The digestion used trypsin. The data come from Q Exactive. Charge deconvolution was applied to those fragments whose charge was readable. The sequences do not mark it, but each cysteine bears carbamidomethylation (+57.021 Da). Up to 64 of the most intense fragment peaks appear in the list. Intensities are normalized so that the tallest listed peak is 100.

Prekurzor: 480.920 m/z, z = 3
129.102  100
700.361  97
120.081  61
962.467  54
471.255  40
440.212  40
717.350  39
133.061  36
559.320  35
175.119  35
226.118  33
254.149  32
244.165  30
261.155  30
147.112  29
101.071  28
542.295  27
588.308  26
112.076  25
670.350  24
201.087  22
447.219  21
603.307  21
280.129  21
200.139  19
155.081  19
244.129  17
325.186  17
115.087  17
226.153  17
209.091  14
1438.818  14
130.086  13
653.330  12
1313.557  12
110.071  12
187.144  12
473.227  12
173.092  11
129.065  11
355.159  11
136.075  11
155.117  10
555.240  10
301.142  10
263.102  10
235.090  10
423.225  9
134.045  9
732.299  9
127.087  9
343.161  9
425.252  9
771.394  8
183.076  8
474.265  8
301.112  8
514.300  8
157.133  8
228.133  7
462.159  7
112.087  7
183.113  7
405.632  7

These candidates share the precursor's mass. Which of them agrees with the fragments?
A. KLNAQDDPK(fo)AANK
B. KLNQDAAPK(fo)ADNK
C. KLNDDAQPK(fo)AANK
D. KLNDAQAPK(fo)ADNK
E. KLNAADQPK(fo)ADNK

D

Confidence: very likely
Fragment ions: Q immonium = 101.071, y1-H2O = 129.102, y1-NH3 = 130.086, y1 = 147.112, y2-NH3 = 244.129, y2 = 261.155, NDA internal = 301.112, APK(fo) internal = 325.186, LND internal = 343.161, PK(fo)AD internal = 440.212, y4 = 447.219, b4 = 471.255, a5 = 514.300, b5 = 542.295, y5 = 603.307, b6-NH3 = 653.330, b6 = 670.350, y6 = 700.361, y7 = 771.394